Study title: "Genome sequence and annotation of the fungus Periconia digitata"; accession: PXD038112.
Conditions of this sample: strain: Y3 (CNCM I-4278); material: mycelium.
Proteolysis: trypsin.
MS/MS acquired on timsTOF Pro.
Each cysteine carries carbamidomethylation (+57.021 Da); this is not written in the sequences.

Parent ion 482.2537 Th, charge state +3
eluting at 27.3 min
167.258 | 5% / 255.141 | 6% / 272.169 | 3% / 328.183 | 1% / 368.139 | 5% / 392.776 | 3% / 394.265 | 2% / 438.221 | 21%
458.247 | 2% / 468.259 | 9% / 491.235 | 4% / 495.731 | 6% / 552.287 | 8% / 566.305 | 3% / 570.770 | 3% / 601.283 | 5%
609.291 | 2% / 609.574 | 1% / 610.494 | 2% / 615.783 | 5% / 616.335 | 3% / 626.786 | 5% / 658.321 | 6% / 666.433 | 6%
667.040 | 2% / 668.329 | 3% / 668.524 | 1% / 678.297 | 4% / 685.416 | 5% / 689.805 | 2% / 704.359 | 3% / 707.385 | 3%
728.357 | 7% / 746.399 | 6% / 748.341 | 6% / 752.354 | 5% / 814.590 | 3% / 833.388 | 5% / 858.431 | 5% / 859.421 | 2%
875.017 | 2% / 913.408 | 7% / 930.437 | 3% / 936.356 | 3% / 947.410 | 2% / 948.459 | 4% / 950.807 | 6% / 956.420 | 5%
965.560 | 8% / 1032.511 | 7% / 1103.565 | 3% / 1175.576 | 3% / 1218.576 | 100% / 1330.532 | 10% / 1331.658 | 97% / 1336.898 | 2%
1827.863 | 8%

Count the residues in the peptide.
The peptide is 12 residues long.

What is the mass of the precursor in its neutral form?
1443.739 Da = 3 × (m/z − 1.00728).

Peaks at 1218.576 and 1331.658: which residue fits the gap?
They sit 113.082 apart, and that matches leucine or isoleucine (L/I) (residue mass 113.084).

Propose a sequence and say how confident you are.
{"ILDLDENFGRPR": "firm, 99%"}

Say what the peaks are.
1218.576,y10
1331.658,y11
438.221,y7 2+
468.259,y4-NH3
746.399,y6
255.141,y2-NH3
601.283,y10-NH3 2+
272.169,y2
458.247,int(FGRP)

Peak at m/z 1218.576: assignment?
The signal at m/z 1218.576 is annotated y10: the last 10 residues (DLDENFGRPR), charge 1+.

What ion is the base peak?
The signal at m/z 1218.576 is annotated y10: the last 10 residues (DLDENFGRPR), charge 1+.

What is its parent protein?
Mitochondrial aspartate-glutamate transporter AGC1 (PDIGIT_LOCUS9158, A0A9W4UGH8), residues 776 to 787.